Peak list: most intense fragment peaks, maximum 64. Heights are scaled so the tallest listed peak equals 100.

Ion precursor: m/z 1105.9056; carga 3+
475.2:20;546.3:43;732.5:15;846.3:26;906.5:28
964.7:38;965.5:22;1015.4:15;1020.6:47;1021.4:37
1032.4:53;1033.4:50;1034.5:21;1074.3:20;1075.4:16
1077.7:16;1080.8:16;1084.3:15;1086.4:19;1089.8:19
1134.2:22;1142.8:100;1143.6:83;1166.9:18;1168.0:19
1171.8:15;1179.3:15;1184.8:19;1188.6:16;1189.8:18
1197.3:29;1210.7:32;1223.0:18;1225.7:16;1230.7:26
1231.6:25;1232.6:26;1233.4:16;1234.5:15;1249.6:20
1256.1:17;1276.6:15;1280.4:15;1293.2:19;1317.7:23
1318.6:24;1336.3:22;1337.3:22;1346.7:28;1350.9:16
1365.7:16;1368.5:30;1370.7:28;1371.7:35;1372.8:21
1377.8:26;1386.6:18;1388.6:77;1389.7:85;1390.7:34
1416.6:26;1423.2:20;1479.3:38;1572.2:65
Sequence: (tmt)-LITWYNPLSAPELELDQAGENSVANWR
Confidence in the match: highly likely
Mods: a TMT 6/10/11-plex tag on the N-terminus; Formula: C147[13C]4H228N37[15N]O46; Theoretical neutral mass: 3314.6774 Da; Precursor mass error: +5.3 ppm; Share of listed intensity explained: 34%; Cleavages seen: 12 of 26; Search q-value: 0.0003; Protein's organism: Mus musculus; Precursor neutral mass: 3314.695 Da; Stretches of unproven order: L1-Y5, P7-L8, P11-L15, Q17-A18, G19-E20, N21-S22, N25-R27
Peak labels: y3 at 475.2, y4 at 546.3, y7 at 846.3, y9 at 1032.4, y11 at 1231.6, y12 at 1346.7, y17²⁺ at 964.7, b5 at 906.5, b6 at 1020.6, b8 at 1230.7, b9 at 1317.7, b10 at 1388.6, b18²⁺ at 1142.8, b22²⁺ at 1336.3, y9-NH3 at 1015.4, b6 iso1 at 1021.4

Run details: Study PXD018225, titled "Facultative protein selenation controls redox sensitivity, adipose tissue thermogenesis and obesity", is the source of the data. Species: Mus musculus. The sample was digested using trypsin. These are CID spectra acquired on LTQ Orbitrap Velos. Fragment m/z values are accurate only to about 0.5.